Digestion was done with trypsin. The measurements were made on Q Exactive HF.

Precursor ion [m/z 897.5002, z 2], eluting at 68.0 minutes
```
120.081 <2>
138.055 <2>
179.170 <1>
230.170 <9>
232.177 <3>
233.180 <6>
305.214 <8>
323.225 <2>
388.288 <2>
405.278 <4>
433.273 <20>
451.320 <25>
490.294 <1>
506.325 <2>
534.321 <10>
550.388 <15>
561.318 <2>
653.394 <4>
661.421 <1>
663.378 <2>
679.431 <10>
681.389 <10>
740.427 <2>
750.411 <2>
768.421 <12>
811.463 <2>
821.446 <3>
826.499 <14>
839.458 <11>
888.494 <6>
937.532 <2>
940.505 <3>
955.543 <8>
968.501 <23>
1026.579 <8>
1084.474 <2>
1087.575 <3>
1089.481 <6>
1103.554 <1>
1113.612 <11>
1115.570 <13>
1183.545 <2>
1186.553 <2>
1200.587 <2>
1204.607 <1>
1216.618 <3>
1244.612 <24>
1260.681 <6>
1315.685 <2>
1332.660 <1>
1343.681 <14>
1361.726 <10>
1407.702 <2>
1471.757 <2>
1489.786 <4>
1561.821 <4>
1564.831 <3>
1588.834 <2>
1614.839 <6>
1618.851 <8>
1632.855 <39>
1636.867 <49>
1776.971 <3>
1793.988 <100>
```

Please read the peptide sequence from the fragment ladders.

The precursor has m/z 897.5002 and charge 2+, which gives a neutral mass of 1792.986 Da.

Starting from water plus a proton (19.018), the y series reads from the C-terminus:
y1 451.320: +432.302 = K(+304.21)
y2 550.388: +99.068 = V
y3 679.431: +129.043 = E
y4 826.499: +147.068 = F
y5 955.543: +129.044 = E
y6 1026.579: +71.036 = A
y7 1113.612: +87.033 = S
y8 1260.681: +147.069 = F
y9 1361.726: +101.045 = T
From the final y ion to the full peptide (MH+): 432.27 = Q with the terminal +304.21

The b ions, taken from the N-terminus, build up from a proton (1.007):
b1 433.273: +432.266 = Q with the terminal +304.21
b2 534.321: +101.048 = T
b3 681.389: +147.068 = F
b4 768.421: +87.032 = S
b5 839.458: +71.037 = A
b6 968.501: +129.043 = E
b7 1115.570: +147.069 = F
b8 1244.612: +129.042 = E
b9 1343.681: +99.069 = V
Gap from the last b ion to MH+ - H2O: 432.30 = K(+304.21)

[TMTpro]-QTFSAEFEVK[TMTpro] is the matched peptide, and its calculated mass is 1792.986 Da.

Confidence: almost certain, 99%
Identified fragments: 451.320 y1 | 550.388 y2 | 679.431 y3 | 826.499 y4 | 955.543 y5 | 1026.579 y6 | 1113.612 y7 | 1260.681 y8 | 1361.726 y9 | 433.273 b1 | 534.321 b2 | 681.389 b3 | 768.421 b4 | 839.458 b5 | 968.501 b6 | 1115.570 b7 | 1244.612 b8 | 1343.681 b9 | 661.421 y3-H2O | 937.532 y5-H2O | 663.378 b3-H2O | 750.411 b4-H2O | 821.446 b5-H2O | 405.278 a1 | 506.325 a2 | 653.394 a3 | 740.427 a4 | 811.463 a5 | 940.505 a6 | 1087.575 a7 | 1216.618 a8 | 1315.685 a9 | 888.494 p-H2O^2 | 1793.988 p | 120.081 Imm-F | 305.214 tag ion